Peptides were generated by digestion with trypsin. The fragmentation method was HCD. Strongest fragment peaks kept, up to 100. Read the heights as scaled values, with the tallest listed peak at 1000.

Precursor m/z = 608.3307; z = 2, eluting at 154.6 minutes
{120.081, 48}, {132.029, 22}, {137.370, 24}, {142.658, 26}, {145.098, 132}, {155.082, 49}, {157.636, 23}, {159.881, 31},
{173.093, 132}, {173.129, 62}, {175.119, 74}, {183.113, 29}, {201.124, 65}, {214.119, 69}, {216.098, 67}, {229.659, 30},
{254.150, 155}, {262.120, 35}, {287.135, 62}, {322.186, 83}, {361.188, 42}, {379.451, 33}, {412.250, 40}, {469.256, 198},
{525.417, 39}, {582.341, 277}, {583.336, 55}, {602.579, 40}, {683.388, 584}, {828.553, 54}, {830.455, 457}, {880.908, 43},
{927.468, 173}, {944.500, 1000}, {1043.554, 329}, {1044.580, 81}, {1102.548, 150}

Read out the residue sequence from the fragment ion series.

A neutral mass of 1214.647 Da follows from the precursor at m/z 608.3307 with charge 2+.

y ions in order from the C-terminus, measured from water plus a proton (19.018):
y1 175.119: +156.101 = R
y2 322.186: +147.067 = F
y3 469.256: +147.070 = F
y4 582.341: +113.085 = L/I
y5 683.388: +101.047 = T
y6 830.455: +147.067 = F
y7 944.500: +114.045 = N
Gap from the last y ion to MH+: 271.15 = an open gap

Partial sequence: {271.15}NFTLFFR. Mass does not tell L from I, so L stands for either.

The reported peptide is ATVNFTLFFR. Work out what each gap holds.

The gap of 271.15 is ATV, calculated 271.153.
Its calculated mass is 1214.645 Da, and the precursor gives 1214.647.

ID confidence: 0.99
Ions assigned: 120.081 -> imm F, 145.098 -> a2, 155.082 -> b2-H2O, 173.093 -> b2, 173.129 -> internal-TV-CO, 175.119 -> y1, 183.113 -> internal-TV-H2O, 201.124 -> internal-TV, 214.119 -> internal-VN, 254.150 -> b3-H2O, 262.120 -> internal-NF, 322.186 -> y2, 361.188 -> internal-VNF, 469.256 -> y3, 582.341 -> y4, 683.388 -> y5, 830.455 -> y6, 927.468 -> y7-NH3, 944.500 -> y7